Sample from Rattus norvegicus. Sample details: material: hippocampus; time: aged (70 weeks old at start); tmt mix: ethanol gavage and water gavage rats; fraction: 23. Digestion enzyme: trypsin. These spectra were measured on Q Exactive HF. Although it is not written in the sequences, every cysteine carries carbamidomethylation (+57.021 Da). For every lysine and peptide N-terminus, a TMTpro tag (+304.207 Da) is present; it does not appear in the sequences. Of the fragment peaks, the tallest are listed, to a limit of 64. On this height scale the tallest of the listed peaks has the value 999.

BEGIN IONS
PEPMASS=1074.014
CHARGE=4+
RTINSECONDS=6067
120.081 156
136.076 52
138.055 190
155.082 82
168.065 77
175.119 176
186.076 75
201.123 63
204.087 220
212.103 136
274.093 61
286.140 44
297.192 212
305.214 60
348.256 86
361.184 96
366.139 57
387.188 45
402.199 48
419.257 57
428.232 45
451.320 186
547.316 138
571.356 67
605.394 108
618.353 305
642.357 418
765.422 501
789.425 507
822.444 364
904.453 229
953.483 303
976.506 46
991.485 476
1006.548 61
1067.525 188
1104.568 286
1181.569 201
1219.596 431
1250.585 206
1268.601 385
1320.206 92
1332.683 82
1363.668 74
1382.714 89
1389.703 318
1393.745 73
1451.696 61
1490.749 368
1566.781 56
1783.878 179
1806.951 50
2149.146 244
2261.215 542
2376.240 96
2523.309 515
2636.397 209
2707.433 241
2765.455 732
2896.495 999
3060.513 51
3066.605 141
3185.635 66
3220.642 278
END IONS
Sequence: NQAFGMNNSLSSNIFNGTDGSENVTGLDLSDFPALADR
Estimated confidence: 0.99
Alternatives: n/a
PTMs: only the fixed ones
Elemental formula: C176[13C]7H283N49[15N]2O66S
Calculated mass: 4292.0252 Da
Explained intensity: 51%
Cleavages seen: 20 of 37
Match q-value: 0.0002
Neutral mass: 4292.027 Da
Peaks accounted for:
| m/z | ion |
|---|---|
| 120.081 | immonium F |
| 175.119 | y1 |
| 201.123 | internal SL |
| 286.140 | internal GLD |
| 305.214 | cleaved tag |
| 361.184 | y3 |
| 387.188 | internal TGLD |
| 402.199 | internal NSLS |
| 419.257 | b1 |
| 547.316 | b2 |
| 618.353 | b3 |
| 642.357 | y6 |
| 765.422 | b4 |
| 789.425 | y7 |
| 822.444 | b5 |
| 904.453 | y8 |
| 953.483 | b6 |
| 991.485 | y9 |
| 1067.525 | b7 |
| 1104.568 | y10 |
| 1181.569 | b8 |
| 1219.596 | y11 |
| 1250.585 | b9-H2O |
| 1268.601 | b9 |
| 1332.683 | y12 |
| 1363.668 | b10-H2O |
| 1389.703 | y13 |
| 1451.696 | b11-NH3 |
| 1490.749 | y14 |